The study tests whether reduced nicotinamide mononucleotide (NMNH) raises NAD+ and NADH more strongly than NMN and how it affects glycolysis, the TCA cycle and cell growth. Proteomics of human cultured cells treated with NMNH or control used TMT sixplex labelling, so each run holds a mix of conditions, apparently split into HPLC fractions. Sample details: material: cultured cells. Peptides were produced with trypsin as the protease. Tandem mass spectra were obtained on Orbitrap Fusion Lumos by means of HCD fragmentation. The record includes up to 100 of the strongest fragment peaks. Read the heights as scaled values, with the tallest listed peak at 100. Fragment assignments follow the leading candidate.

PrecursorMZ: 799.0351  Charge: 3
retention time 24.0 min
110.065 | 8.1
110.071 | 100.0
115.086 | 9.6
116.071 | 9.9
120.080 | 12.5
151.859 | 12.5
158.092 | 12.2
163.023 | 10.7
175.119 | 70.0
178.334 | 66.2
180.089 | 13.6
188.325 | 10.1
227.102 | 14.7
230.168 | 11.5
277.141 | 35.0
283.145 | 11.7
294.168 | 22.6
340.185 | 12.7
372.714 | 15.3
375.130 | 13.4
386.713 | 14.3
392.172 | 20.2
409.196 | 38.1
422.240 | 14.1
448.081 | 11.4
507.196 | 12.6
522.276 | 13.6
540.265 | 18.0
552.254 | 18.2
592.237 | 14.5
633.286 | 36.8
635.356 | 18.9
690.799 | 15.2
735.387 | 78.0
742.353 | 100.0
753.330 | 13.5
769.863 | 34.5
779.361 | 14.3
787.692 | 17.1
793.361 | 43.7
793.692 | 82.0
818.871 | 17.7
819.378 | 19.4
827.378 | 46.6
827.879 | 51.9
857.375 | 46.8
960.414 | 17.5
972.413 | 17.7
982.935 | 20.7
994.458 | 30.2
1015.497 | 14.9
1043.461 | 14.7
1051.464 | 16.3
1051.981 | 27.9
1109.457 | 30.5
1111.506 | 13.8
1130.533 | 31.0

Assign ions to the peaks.
ion	m/z
y1 +R	175.119
y5	742.353
y6 +D	857.375
y7 +D	972.413
y8 +H	1109.457
y9++ +R	633.286
y10++ +D	690.799
y16++	1051.464
b2 +HR	294.168
b3 +D	409.196
b4 +L	522.276
b5 +L	635.356
b6++ +H	386.713
b8 +NE	1015.497
b9 +D	1130.533
b12++ +RHD	769.863
b13++ +D	827.378
y1-NH3	158.092
b2-NH3	277.141
b3-NH3	392.172
b13-NH3++	818.871
parent-NH3+++	793.361
H immonium	110.071
F immonium	120.080
parent-NH3+++ isotope	793.692
b13-NH3++ isotope	819.378
b13++ isotope	827.879

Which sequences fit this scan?
HRDLLHNEDRHDDYFQER
Match confidence: very high, 99%

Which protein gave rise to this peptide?
Cleavage and polyadenylation specificity factor subunit 7 (CPSF7, Q8N684), residues 438 to 455.

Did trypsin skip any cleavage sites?
n = 2; after R2 and R10.

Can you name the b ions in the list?
b2, b3, b4, b5, b6, b8, b9, b12 and b13.